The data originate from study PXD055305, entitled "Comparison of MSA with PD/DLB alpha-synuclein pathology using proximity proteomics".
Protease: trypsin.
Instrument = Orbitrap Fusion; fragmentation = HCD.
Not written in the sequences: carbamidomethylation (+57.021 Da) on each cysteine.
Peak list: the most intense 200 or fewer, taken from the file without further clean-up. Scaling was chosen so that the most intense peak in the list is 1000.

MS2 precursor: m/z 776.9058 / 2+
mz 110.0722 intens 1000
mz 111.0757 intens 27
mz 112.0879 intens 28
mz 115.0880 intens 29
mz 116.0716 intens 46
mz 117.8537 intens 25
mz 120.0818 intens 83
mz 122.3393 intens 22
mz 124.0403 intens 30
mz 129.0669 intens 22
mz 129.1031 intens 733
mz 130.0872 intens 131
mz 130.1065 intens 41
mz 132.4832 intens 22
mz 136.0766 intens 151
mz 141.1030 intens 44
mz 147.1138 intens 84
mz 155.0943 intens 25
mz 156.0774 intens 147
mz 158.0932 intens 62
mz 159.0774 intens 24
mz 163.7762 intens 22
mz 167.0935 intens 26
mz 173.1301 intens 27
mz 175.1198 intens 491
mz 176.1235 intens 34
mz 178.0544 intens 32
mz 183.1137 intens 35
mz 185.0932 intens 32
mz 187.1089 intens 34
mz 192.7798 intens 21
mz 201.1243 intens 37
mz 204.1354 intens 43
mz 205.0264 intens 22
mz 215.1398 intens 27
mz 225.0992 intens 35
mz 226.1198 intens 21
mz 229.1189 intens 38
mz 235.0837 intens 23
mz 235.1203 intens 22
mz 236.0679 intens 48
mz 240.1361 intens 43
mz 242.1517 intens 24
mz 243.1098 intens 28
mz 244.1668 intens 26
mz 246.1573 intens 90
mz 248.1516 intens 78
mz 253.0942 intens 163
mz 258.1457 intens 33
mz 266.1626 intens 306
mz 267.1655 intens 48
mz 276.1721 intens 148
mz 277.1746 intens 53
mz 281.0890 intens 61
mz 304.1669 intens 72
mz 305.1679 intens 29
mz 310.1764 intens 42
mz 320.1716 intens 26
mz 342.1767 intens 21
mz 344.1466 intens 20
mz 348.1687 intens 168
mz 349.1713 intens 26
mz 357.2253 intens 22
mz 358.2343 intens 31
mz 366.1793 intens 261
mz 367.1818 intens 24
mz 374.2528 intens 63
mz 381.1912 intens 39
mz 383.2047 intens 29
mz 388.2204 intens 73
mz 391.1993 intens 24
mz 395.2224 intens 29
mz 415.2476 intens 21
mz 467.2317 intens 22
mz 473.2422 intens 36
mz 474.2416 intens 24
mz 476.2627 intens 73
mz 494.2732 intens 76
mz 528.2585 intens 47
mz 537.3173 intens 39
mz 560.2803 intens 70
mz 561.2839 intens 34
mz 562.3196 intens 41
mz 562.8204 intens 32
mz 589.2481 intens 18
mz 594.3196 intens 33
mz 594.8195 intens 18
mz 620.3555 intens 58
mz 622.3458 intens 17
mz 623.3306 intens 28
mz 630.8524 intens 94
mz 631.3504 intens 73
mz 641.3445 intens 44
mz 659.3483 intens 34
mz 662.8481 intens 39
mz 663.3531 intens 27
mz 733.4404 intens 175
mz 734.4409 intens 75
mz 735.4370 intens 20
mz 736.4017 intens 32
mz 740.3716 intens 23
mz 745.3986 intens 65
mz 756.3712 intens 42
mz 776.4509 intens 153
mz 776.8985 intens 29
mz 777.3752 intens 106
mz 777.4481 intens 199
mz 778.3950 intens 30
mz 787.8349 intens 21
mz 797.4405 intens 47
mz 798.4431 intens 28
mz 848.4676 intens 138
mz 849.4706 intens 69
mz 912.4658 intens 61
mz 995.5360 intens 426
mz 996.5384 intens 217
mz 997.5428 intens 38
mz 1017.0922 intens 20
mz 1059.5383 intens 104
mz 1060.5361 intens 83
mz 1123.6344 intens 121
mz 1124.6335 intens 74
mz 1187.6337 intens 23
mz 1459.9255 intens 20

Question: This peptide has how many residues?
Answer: Peptide length = 12 residues.

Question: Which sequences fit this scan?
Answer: LDHKFDLM[+15.9949]YAKR, probability 0.99

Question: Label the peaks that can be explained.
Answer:
110.0722,Imm-H
111.0757,Imm-H M+1
112.0879,Imm-R-NH3
120.0818,Imm-F
136.0766,Imm-Y
158.0932,y1-NH3
175.1198,y1
176.1235,y1 M+1
201.1243,a2
229.1189,b2
348.1687,b3-H2O
349.1713,b3-H2O M+1
357.2253,y3-NH3
366.1793,b3
367.1818,b3 M+1
374.2528,y3
381.1912,internal-DHK
391.1993,internal-KFD
476.2627,b4-H2O
494.2732,b4
528.2585,internal-DHKF
537.3173,y4
562.3196,y9-CH4SO++
562.8204,y9-CH4SO++ M+1
594.3196,y9++
594.8195,y9++ M+1
620.3555,y5-CH4SO
623.3306,b5-H2O
630.8524,y10-CH4SO++
631.3504,y10-CH4SO++ M+1
641.3445,b5
662.8481,y10++
663.3531,y10++ M+1
733.4404,y6-CH4SO
734.4409,y6-CH4SO M+1
756.3712,b6
797.4405,y6
798.4431,y6 M+1
848.4676,y7-CH4SO
849.4706,y7-CH4SO M+1
912.4658,y7
995.5360,y8-CH4SO
996.5384,y8-CH4SO M+1
997.5428,y8-CH4SO M+2
1059.5383,y8
1060.5361,y8 M+1
1123.6344,y9-CH4SO
1124.6335,y9-CH4SO M+1
1187.6337,y9

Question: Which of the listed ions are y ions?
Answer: y1, y3, y4, y6, y7, y8, y9 and y10.

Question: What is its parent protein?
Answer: Tubulin alpha chain-like 3 (TUBAL3, A6NHL2), residues 398 to 409 (shared; other genes: 6).

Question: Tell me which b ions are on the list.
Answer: b2, b3, b4, b5 and b6.